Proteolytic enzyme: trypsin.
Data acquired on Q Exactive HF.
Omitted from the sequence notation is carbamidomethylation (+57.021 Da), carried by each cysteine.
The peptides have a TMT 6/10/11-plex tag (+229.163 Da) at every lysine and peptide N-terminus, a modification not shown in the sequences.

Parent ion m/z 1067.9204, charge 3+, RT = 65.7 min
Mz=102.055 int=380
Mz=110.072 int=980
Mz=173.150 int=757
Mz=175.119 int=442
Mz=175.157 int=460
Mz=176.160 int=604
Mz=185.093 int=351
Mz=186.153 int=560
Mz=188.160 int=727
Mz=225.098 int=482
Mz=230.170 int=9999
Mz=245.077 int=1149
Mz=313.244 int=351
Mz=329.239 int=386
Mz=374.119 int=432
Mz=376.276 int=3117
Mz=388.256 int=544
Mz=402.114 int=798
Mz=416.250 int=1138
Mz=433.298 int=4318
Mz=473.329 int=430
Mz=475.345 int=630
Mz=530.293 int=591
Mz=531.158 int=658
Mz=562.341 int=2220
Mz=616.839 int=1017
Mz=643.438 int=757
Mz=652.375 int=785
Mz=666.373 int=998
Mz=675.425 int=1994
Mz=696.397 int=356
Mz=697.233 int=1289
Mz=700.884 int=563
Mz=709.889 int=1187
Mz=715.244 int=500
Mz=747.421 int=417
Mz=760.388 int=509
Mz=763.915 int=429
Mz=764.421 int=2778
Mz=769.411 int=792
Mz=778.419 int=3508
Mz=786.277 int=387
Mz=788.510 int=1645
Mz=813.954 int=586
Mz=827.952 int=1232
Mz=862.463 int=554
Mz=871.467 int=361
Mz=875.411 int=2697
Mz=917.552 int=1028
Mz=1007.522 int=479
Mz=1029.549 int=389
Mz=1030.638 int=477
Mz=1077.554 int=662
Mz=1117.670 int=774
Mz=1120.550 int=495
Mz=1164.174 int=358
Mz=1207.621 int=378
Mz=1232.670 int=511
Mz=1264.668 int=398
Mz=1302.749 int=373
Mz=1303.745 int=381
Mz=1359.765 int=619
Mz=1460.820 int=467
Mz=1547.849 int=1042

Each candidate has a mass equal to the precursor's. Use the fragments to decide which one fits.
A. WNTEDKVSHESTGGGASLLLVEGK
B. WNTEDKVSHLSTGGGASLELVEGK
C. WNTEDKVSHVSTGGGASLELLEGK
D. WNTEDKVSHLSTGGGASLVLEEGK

C (WNTEDKVSHVSTGGGASLELLEGK). Matched fragment ions of the b and y series: 13 for A, 13 for B, 26 for C and 13 for D.

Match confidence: 99%
Assignments: 376.28 = y1, 433.30 = y2, 562.34 = y3, 675.43 = y4, 788.51 = y5, 917.55 = y6, 1030.64 = y7, 1117.67 = y8, 1302.75 = y11, 1359.77 = y12, 1460.82 = y13, 1547.85 = y14, 1164.17 = y19(2+), 416.25 = b1, 530.29 = b2, 760.39 = b4, 875.41 = b5, 1232.67 = b6, 616.84 = b6(2+), 666.37 = b7(2+), 709.89 = b8(2+), 778.42 = b9(2+), 827.95 = b10(2+), 871.47 = b11(2+), 1007.52 = b15(2+), 1207.62 = b19(2+), 700.88 = b8-18(2+), 769.41 = b9-18(2+), 862.46 = b11-18(2+), 1077.55 = b17-18(2+), 388.26 = a1, 225.10 = internal SH, 245.08 = internal ED, 102.06 = imm E, 110.07 = imm H, 230.17 = tag ion, 1303.75 = y11+i